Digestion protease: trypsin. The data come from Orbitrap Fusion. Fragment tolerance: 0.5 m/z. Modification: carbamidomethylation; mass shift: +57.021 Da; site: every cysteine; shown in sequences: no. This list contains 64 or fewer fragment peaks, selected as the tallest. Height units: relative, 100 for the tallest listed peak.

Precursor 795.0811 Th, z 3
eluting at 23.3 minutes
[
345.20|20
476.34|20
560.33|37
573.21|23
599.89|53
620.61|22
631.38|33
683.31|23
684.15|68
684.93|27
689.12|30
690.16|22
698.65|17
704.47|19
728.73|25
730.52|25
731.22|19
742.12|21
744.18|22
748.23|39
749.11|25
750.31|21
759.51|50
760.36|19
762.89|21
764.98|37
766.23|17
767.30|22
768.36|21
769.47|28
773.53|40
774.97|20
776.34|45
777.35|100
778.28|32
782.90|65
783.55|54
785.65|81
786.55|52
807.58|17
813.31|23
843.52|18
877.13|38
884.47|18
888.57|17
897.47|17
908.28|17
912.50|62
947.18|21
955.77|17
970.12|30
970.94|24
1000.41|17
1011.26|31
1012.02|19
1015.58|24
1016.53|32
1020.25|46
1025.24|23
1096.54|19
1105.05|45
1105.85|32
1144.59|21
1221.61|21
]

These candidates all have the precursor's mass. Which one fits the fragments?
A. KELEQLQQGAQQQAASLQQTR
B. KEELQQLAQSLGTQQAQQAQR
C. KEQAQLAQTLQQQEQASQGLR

KEQAQLAQTLQQQEQASQGLR, listed as C.

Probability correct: 0.99
Fragment annotation: 345.20 = y3 | 560.33 = y5 | 620.61 = b11^2 | 631.38 = y6 | 744.18 = y13^2 | 748.23 = b13^2 | 759.51 = y7 | 760.36 = y7 iso1 | 769.47 = b7 | 843.52 = y15^2 | 877.13 = b15^2 | 888.57 = y8 | 897.47 = b8 | 912.50 = b16^2 | 947.18 = b17-H2O^2 | 1016.53 = y9 | 1020.25 = b18^2 | 1105.05 = b20^2 | 1144.59 = y10